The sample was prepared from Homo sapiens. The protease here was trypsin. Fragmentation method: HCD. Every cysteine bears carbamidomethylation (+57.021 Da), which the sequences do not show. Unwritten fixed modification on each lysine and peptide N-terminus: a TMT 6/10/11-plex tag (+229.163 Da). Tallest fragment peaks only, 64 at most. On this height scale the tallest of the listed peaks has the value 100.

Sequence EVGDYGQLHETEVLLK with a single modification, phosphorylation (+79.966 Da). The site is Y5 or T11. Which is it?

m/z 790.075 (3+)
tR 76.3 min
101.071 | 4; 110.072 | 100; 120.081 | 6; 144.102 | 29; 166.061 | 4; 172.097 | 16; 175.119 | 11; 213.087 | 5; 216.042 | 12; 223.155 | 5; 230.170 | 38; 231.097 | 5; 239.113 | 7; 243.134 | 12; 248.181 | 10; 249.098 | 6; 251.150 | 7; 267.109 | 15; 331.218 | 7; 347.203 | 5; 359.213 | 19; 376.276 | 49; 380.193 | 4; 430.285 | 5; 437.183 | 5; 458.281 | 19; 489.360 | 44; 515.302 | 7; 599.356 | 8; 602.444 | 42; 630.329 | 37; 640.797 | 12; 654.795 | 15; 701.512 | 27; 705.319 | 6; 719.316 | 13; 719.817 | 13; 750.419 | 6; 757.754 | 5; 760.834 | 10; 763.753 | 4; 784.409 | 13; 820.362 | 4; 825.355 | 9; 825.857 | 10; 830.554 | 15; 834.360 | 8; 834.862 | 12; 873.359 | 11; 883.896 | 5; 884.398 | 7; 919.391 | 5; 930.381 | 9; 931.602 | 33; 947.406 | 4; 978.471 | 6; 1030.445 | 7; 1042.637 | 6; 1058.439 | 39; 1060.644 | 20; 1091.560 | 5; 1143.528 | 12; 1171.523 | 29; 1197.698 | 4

Fits Y5, not T11: y6 at 931.602, b7 at 1058.439 and b8 at 1171.523. Site: Y5. Peptide: EVGDY[Phospho]GQLHETEVLLK.

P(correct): 0.99
Annotation: y1 (376.276), y2 (489.360), y3 (602.444), y4 (701.512), y5 (830.554), y6 (931.602), y7 (1060.644), y8 (1197.698), y8(2+) (599.356), b1 (359.213), b2 (458.281), b3 (515.302), b4 (630.329), b5 (873.359), b6 (930.381), b7 (1058.439), b8 (1171.523), b9(2+) (654.795), b10(2+) (719.316), b12(2+) (834.360), b13(2+) (883.896), y7-H2O (1042.637), b11-H2O(2+) (760.834), b12-H2O(2+) (825.355), a1 (331.218), a2 (430.285), a7 (1030.445), a8 (1143.528), prec-NH3(3+) (784.409), internal ET-H2O (213.087), internal LH-CO (223.155), internal ET (231.097), internal HE-CO (239.113), internal HE-H2O (249.098), internal LH (251.150), internal HE (267.109), internal LHE (380.193), Imm-Q (101.071), Imm-H (110.072), Imm-Y(ph) (216.042), whole tag (230.170), b10(2+) isotope (719.817), b12-H2O(2+) isotope (825.857), b12(2+) isotope (834.862), b13(2+) isotope (884.398)